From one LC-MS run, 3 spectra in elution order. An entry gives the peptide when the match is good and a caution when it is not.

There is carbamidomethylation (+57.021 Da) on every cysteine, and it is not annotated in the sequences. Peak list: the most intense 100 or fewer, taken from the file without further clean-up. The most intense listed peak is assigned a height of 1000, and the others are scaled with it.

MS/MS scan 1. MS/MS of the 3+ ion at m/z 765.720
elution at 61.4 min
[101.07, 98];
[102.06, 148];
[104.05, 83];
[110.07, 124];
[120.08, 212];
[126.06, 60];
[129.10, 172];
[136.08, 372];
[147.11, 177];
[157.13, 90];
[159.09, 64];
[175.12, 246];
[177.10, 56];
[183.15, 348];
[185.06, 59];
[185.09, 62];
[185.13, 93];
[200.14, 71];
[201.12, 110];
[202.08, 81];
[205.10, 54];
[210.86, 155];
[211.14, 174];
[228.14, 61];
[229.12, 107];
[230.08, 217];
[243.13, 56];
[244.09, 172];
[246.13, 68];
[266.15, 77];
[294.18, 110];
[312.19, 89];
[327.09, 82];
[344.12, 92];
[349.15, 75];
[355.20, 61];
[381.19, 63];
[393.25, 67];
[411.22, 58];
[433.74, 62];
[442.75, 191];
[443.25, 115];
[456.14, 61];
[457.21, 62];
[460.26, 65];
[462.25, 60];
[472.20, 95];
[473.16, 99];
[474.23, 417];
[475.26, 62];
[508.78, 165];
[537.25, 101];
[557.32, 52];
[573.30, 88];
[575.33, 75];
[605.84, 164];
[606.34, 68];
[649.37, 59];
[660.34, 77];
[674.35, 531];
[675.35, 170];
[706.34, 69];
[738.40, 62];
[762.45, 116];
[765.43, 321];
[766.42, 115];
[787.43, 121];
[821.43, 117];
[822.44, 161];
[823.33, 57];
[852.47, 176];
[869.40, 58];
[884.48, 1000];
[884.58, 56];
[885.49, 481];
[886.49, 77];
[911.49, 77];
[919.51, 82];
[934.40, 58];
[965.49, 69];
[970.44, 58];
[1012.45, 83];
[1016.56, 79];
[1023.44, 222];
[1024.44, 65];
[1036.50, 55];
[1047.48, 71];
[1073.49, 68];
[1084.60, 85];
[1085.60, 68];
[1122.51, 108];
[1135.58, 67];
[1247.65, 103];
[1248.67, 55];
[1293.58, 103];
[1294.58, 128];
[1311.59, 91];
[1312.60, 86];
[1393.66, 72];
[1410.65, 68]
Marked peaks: -
Top hit: no reliable match
Neutral mass: 2294.138 Da

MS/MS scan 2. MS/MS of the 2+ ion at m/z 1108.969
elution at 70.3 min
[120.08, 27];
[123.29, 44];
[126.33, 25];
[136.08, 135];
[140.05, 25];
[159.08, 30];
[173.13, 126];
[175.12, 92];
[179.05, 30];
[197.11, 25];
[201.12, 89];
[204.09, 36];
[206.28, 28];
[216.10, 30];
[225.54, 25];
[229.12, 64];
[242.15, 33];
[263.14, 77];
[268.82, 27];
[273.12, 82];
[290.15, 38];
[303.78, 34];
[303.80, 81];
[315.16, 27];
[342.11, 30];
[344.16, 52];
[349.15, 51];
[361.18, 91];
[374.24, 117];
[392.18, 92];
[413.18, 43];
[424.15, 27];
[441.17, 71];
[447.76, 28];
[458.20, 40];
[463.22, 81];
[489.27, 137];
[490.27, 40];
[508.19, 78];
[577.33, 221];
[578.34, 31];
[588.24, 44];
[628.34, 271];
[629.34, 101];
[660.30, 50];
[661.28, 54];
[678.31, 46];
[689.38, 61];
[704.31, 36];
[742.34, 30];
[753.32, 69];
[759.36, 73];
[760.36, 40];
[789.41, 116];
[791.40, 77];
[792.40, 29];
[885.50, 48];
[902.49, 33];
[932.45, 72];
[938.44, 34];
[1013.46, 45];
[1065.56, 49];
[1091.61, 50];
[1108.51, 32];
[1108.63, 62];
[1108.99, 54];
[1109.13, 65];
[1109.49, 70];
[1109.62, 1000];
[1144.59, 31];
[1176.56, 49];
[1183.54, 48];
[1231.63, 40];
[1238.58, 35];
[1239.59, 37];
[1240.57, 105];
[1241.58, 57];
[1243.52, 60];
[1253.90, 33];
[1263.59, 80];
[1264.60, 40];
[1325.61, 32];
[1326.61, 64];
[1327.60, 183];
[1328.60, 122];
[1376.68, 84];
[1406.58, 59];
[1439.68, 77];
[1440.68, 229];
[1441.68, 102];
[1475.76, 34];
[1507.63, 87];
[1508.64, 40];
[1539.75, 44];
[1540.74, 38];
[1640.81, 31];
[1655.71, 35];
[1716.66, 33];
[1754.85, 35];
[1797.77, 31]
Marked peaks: -
Top hit: no confident match
Neutral mass: 2215.923 Da

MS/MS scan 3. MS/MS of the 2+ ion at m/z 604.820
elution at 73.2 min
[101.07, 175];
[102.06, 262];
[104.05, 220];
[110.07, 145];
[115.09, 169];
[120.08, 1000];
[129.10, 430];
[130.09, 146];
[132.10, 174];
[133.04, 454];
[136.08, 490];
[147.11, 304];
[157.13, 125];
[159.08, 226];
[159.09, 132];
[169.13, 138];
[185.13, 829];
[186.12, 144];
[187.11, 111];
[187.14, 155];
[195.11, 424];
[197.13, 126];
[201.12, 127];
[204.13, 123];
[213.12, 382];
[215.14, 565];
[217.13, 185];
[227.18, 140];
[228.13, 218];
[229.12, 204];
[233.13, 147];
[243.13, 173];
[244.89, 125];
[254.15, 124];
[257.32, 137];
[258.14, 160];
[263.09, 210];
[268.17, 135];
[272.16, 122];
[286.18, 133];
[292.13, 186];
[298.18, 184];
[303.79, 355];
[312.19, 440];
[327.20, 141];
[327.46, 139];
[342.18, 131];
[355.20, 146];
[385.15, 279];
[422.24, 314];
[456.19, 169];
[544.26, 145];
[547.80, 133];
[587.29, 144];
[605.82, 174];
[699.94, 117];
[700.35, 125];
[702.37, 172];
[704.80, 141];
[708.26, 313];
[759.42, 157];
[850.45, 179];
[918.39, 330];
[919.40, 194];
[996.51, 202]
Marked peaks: -
Top hit: no peptide assigned
Neutral mass: 1207.625 Da

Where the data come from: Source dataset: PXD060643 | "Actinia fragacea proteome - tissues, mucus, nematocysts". Biological source: Actinia fragacea. Experimental condition: extract: SDT buffer protein extract, trypsin digest. Protein cleavage by trypsin. Fragmentation by HCD; spectra measured on Q Exactive HF.